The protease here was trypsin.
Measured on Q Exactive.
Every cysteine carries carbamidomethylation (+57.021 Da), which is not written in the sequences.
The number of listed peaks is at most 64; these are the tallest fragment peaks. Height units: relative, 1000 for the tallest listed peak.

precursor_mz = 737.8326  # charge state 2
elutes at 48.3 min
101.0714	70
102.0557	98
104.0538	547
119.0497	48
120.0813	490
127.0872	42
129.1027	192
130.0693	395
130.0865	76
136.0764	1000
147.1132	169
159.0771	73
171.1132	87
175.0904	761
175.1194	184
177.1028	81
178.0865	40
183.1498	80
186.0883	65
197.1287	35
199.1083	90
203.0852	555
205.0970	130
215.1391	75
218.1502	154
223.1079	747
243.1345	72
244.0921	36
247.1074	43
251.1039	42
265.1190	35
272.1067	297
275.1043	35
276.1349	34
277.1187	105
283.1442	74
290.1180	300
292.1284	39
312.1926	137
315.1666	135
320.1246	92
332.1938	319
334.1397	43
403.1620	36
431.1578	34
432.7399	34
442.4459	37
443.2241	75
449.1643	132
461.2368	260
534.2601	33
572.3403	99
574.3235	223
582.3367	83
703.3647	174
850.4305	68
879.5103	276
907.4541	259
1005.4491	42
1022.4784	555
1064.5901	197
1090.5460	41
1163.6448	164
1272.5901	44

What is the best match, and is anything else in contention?
MASYDGFELENAK - 0.99

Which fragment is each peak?
  136.0764 Y immonium
  175.0904 a_2
  223.1079 internal SY-CO
  203.0852 b_2
  1022.4784 y_9
  104.0538 M immonium
  120.0813 F immonium
  332.1938 y_3
  290.1180 b_3
  272.1067 b_3-H2O
  461.2368 y_4
  907.4541 y_8
  574.3235 y_5
  129.1027 y_1-H2O
  703.3647 y_6
  147.1132 y_1
  218.1502 y_2
  315.1666 y_3-NH3
  449.1643 internal DGFE
  205.0970 internal GF
  277.1187 internal FE
  102.0557 E immonium
  320.1246 internal DGF
  177.1028 internal GF-CO
  130.0865 y_1-NH3
  215.1391 internal EL-CO
  443.2241 y_4-H2O
  159.0771 internal AS
  243.1345 internal EL
  850.4305 y_7
  186.0883 internal NA
  334.1397 internal GFE
  251.1039 internal SY
  1005.4491 y_9-NH3
  244.0921 internal EN

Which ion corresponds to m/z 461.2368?
Peak at m/z 461.2368, assigned y_4: the last 4 residues (ENAK), charge 1+.

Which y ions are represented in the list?
y1, y2, y3, y4, y5, y6, y7, y8 and y9.

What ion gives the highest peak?
The signal at m/z 136.0764 corresponds to Y immonium, namely the immonium ion of tyrosine.